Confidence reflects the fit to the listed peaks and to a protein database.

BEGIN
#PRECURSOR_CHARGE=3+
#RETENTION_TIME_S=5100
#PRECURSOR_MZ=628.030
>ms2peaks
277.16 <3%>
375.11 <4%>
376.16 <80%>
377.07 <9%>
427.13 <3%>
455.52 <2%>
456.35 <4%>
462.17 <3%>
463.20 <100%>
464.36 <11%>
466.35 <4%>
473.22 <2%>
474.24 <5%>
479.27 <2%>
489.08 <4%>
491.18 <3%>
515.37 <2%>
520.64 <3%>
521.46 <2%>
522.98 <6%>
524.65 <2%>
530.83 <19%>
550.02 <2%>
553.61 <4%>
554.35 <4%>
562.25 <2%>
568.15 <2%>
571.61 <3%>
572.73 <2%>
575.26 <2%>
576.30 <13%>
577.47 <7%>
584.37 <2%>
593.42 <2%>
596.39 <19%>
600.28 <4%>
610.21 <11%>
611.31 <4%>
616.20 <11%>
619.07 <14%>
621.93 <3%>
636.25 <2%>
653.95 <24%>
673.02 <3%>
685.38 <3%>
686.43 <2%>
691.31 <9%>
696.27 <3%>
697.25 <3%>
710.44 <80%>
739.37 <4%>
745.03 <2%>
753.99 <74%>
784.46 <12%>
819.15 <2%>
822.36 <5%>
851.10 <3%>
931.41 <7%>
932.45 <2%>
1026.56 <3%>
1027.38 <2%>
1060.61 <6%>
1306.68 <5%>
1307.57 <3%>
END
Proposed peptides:
1. [TMT6plex]-IITQVFEMDISK[TMT6plex]	almost certain, 99%
Intensity explained: 76%
Cleavages seen: 9 of 11
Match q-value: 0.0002
Residues the ladder does not order: I1-I2, T3-Q4
Peak labels: 376.16 is y1, 377.07 is y1 isotope, 456.35 is b2, 463.20 is y2, 464.36 is y2 isotope, 466.35 is b6++, 530.83 is b7++, 576.30 is y3, 596.39 is b8++, 653.95 is b9++, 685.38 is b4, 691.31 is y4, 710.44 is b10++, 753.99 is b11++, 784.46 is b5, 822.36 is y5, 931.41 is b6, 932.45 is b6 isotope, 1060.61 is b7, 1306.68 is b9

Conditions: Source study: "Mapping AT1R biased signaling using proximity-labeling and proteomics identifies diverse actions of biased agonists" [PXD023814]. Derived from Homo sapiens. Recorded for this sample: material: cells (streptavidin-enriched proximity-labeled proteins); genotype: doxycycline-inducible AT1R-APEX overexpression; extract: biotin-streptavidin enrichment; method: TMT multiplexed labeling, Orbitrap. Cleavage enzyme: trypsin. Which fragmentation method? CID. MS2 resolution: low (0.5 m/z tolerance).